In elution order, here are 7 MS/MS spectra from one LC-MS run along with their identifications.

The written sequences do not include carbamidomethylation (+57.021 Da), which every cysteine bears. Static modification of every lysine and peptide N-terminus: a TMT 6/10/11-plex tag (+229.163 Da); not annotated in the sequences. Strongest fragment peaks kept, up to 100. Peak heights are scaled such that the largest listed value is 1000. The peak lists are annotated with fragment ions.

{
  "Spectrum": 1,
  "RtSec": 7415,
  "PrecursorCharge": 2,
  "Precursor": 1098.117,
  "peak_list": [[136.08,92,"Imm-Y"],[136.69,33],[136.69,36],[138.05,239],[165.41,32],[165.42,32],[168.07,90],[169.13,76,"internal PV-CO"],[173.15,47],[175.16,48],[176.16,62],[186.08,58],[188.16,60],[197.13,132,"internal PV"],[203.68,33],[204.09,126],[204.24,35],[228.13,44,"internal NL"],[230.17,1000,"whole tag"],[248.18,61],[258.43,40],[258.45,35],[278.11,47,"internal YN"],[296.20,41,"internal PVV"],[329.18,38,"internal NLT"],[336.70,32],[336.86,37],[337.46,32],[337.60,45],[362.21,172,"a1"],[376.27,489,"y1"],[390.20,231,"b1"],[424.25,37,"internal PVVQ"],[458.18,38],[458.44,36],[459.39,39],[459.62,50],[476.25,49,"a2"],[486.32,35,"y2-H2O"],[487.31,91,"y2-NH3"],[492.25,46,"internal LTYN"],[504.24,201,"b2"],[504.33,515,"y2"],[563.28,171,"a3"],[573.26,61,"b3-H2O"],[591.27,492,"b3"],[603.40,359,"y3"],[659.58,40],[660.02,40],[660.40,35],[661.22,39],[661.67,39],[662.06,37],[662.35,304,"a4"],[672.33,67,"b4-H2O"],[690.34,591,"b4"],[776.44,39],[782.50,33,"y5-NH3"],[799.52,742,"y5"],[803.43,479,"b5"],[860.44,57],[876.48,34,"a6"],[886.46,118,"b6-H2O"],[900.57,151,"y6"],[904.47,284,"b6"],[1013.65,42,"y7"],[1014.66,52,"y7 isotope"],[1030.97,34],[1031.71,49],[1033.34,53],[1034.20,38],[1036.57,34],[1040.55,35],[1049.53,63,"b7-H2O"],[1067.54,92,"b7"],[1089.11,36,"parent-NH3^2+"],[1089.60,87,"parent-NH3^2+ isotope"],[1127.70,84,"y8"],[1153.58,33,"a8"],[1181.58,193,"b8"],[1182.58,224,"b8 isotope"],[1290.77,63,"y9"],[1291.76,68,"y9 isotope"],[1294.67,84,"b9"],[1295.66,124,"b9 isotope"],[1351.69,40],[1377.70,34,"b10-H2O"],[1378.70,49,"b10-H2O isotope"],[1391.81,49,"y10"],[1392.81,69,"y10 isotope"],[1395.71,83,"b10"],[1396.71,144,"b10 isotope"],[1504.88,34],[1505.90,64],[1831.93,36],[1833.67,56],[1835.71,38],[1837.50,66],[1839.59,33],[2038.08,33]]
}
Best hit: CNSVLTYNLTPVVQK selected as M+1 - 99%
Theoretical neutral mass: 2193.2233 Da; Intensity explained: 79%; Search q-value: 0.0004; From protein: Lysosome-associated membrane glycoprotein 2 (Lamp2, P17047); Taxon: Mus musculus; Observed mass: 2194.219 Da (M+1 peak); Stretches of unproven order: P11-V12

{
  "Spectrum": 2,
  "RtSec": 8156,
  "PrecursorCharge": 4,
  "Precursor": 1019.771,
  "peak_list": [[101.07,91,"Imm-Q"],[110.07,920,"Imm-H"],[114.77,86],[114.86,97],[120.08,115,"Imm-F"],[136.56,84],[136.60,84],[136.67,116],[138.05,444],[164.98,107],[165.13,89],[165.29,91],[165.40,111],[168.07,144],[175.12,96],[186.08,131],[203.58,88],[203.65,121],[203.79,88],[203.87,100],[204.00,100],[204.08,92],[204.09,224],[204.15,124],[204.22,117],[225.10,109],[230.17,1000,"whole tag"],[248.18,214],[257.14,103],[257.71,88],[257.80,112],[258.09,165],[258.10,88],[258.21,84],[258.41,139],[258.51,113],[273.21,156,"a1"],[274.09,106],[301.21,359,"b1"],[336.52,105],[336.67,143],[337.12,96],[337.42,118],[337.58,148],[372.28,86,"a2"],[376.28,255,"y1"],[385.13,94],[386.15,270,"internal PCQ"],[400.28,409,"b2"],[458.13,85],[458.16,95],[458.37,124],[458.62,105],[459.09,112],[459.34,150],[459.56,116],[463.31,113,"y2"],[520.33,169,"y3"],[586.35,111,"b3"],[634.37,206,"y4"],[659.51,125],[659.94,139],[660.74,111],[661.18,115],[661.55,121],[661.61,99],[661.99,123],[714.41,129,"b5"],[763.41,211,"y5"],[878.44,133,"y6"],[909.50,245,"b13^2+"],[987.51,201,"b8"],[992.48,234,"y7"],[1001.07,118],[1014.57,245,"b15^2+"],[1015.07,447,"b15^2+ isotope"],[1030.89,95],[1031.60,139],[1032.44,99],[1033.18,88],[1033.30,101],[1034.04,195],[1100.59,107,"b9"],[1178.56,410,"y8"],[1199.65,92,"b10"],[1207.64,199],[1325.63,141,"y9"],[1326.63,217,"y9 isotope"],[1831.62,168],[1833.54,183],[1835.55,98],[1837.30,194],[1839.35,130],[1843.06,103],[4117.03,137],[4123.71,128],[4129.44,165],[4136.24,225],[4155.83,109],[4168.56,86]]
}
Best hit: AVWGASGELVCTKPIPCQPTHFWNDENGSK selected as M+3 - 90%; AVWGASGELVCTKPIPCQ[Deamidated]PTHFWNDENGSK selected as M+2 - 5%
The extra dalton could be deamidation or an isotope peak.
Theoretical neutral mass: 4072.0544 Da; Intensity explained: 44%; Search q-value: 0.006; From protein: Acetoacetyl-CoA synthetase (Aacs, Q9D2R0); Taxon: Mus musculus; Observed mass: 4075.055 Da (M+3 peak); Stretches of unproven order: G4-A5, S6-E8, C11-K13, P14-I15, P16-H21

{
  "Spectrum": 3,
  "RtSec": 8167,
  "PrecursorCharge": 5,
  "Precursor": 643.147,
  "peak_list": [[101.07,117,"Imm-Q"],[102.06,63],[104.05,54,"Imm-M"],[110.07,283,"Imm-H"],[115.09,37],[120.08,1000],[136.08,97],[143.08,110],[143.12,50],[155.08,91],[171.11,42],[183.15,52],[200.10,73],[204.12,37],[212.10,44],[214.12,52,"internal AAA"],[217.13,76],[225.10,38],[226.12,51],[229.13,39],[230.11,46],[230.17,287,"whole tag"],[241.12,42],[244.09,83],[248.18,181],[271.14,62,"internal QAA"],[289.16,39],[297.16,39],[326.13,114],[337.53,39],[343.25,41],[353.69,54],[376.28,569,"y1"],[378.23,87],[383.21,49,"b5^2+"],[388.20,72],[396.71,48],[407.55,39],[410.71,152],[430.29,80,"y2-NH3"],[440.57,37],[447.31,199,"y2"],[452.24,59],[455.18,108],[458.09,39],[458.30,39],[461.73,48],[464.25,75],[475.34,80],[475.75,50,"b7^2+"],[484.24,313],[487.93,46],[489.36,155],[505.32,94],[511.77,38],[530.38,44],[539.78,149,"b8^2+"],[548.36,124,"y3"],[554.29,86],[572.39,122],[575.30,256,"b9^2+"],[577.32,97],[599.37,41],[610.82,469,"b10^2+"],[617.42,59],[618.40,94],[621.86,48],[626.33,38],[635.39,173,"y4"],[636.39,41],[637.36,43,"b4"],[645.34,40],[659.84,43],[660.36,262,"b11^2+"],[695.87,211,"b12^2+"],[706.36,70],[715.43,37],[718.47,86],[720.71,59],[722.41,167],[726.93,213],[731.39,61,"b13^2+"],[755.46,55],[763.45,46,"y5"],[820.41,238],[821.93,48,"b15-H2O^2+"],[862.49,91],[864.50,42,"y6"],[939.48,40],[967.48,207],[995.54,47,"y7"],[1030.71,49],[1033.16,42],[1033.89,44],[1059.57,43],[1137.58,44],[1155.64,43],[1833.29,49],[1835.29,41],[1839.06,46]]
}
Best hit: AAQHQANQAAVAAQAAAAAATVMTQSTAK selected as M+1 - 99%
Theoretical neutral mass: 3209.6981 Da; Intensity explained: 36%; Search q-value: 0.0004; From protein: Muscleblind-like protein 2 (Mbnl2, Q8C181); Taxon: Mus musculus; Observed mass: 3210.699 Da (M+1 peak); Stretches of unproven order: A1-H4, A6-N7, Q14-V22

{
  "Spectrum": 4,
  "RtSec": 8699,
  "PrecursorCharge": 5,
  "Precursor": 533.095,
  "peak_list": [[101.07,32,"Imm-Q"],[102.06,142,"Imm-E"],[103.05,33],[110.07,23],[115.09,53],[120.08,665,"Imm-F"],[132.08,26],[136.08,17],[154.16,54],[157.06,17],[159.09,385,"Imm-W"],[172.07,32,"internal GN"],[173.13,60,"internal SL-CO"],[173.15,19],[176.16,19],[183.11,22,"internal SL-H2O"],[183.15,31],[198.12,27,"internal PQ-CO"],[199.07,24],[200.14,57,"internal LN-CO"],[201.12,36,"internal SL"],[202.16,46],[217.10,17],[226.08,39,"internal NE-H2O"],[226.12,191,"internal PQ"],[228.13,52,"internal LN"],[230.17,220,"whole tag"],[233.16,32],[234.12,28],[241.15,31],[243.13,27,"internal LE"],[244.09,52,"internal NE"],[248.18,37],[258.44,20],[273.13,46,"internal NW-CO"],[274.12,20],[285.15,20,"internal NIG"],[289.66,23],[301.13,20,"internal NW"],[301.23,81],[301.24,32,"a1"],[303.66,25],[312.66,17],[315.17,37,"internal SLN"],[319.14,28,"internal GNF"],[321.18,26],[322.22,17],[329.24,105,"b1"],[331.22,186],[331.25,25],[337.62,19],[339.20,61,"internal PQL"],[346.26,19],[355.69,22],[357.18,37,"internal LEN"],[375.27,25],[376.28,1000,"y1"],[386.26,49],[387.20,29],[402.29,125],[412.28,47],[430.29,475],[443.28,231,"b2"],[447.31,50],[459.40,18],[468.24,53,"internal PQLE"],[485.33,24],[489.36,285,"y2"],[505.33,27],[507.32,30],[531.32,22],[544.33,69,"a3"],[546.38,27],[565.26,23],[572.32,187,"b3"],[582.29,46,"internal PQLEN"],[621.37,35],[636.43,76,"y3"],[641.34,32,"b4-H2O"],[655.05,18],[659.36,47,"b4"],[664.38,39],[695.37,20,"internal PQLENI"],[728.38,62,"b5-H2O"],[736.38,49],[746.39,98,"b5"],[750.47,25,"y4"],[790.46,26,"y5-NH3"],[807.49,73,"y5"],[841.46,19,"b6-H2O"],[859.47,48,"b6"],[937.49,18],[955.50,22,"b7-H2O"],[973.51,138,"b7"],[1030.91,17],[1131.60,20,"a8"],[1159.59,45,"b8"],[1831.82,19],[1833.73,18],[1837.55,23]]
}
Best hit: VNESSLNWPQLENIGNFIK selected as M+1 - 98%
Theoretical neutral mass: 2659.4375 Da; Intensity explained: 69%; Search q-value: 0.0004; From protein: Calponin-3 (Cnn3, Q9DAW9); Taxon: Mus musculus; Observed mass: 2660.439 Da (M+1 peak); Stretches of unproven order: P9-I14

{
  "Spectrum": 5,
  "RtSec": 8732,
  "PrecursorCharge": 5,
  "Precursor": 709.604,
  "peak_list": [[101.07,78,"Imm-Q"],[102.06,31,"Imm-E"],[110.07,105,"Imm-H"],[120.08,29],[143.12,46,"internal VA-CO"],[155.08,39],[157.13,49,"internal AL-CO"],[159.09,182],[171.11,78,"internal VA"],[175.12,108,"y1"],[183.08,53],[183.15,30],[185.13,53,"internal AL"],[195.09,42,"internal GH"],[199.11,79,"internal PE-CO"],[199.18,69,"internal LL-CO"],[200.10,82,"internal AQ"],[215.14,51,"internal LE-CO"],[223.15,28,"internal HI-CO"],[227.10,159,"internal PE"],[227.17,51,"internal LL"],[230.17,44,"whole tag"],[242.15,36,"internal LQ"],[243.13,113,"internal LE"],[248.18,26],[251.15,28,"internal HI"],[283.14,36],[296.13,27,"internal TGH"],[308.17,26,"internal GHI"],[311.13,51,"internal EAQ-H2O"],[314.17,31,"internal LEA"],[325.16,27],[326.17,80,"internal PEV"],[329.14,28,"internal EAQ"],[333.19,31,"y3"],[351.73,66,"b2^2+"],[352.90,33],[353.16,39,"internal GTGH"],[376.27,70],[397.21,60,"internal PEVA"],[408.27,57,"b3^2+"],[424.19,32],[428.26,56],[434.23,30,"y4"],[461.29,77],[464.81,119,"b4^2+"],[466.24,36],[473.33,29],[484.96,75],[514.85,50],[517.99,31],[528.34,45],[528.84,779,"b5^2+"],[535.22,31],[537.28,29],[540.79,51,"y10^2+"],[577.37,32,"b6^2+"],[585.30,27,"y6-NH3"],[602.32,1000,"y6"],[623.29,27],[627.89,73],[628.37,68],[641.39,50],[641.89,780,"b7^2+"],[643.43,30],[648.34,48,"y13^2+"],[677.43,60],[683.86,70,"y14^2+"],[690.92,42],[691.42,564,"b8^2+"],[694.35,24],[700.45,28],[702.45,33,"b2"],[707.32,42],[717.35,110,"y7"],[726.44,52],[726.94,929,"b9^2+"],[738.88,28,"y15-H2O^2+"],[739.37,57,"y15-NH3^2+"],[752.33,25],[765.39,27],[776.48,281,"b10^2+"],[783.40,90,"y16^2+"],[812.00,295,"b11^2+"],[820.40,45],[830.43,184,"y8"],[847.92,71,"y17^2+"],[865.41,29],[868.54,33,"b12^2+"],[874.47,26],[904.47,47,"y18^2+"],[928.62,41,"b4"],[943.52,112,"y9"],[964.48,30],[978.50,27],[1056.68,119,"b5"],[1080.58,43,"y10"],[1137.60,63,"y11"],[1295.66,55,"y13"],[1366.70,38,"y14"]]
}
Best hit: KDLLQPEVAVALLEAQAGTGHIIDPATSAR selected as M+1 - 99%
Theoretical neutral mass: 3541.9874 Da; Intensity explained: 82%; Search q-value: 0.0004; From protein: Plectin (Plec, Q9QXS1); Taxon: Mus musculus; Observed mass: 3542.984 Da (M+1 peak); Stretches of unproven order: K1-D2, A15-Q16, G18-T19, P25-A26, S28-A29

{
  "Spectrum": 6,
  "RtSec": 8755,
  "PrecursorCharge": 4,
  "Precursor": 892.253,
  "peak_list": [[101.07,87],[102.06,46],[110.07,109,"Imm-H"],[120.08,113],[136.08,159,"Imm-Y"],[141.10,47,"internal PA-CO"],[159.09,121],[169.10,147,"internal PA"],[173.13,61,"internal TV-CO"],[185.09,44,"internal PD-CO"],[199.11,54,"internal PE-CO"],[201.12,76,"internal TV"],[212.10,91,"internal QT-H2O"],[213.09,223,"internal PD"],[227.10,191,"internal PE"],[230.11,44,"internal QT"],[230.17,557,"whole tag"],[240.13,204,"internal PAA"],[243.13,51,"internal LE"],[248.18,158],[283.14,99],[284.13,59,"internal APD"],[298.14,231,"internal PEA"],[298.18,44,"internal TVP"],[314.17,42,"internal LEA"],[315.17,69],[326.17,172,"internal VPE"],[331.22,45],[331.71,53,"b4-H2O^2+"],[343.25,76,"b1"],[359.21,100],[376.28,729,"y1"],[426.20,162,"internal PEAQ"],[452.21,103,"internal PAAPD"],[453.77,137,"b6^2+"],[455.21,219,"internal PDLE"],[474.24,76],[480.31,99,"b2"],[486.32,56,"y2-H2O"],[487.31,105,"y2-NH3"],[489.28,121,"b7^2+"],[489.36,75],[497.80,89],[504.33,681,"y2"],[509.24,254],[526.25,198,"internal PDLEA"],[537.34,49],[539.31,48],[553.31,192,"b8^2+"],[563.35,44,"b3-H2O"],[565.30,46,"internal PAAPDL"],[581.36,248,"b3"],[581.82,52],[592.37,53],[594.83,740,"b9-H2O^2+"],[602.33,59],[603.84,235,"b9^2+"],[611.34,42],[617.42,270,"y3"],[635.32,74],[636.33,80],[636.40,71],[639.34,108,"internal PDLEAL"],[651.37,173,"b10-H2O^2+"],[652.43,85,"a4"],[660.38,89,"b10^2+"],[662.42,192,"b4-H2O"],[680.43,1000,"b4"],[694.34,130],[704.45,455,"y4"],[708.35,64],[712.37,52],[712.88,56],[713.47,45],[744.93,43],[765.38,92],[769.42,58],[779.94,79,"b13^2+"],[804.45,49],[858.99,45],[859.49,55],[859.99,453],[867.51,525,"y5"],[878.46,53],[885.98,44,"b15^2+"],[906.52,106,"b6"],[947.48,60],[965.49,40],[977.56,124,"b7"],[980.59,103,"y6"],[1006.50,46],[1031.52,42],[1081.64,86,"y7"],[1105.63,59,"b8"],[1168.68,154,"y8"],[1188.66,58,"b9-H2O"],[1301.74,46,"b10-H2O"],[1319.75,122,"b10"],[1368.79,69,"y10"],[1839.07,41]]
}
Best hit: LHTVPEAQTLPAAPDLEALSLSTLYSIQK selected as M+1 - 99%
Theoretical neutral mass: 3563.9856 Da; Intensity explained: 77%; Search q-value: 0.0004; From protein: RING finger protein unkempt homolog (Unk, Q8BL48); Taxon: Mus musculus; Observed mass: 3564.983 Da (M+1 peak); Stretches of unproven order: P5-E6, P11-A13, P14-D15, L16-L19, S20-L21

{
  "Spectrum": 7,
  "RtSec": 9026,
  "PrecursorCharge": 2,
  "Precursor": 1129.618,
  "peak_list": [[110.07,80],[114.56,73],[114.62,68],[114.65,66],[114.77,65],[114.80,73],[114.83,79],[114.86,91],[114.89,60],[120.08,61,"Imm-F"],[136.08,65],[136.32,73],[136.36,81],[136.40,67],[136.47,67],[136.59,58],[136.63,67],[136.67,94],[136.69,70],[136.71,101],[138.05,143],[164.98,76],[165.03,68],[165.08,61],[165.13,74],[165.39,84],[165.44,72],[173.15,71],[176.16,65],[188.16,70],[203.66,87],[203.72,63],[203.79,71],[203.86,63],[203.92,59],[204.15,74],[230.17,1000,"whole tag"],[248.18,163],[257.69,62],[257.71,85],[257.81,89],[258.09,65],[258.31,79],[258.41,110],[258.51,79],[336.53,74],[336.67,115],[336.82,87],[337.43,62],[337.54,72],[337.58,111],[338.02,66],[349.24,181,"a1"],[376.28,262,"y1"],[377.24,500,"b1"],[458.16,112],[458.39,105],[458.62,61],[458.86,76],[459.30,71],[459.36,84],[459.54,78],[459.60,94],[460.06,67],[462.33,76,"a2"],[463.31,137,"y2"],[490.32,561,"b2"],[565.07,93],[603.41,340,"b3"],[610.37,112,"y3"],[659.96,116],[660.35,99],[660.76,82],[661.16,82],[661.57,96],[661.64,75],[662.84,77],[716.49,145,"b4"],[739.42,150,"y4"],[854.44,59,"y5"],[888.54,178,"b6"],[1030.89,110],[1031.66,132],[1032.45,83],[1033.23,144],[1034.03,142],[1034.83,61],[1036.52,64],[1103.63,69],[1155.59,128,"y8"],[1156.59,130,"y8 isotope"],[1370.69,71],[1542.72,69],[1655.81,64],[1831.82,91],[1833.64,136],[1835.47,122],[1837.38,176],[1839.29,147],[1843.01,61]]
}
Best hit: FLILGDVDGLMDEFSK selected as M+1 - 99%
Theoretical neutral mass: 2256.2118 Da; Intensity explained: 36%; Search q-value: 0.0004; From protein: Nuclear pore complex protein Nup107 (Nup107, Q8BH74); Taxon: Mus musculus; Observed mass: 2257.221 Da (M+1 peak); Stretches of unproven order: G5-D6, V7-D8, G9-M11

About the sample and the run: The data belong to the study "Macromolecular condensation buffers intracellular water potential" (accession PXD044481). The specimen is from Mus musculus. Recorded for this sample: material: primary lung fibroblasts; tmt channels: control, hypoosmotic, hyperosmotic, low temperature, high temperature (duplicates) mixed in one run. Protein digestion was performed with trypsin. The peptide ions were fragmented by HCD; the mass spectrometer was Q Exactive.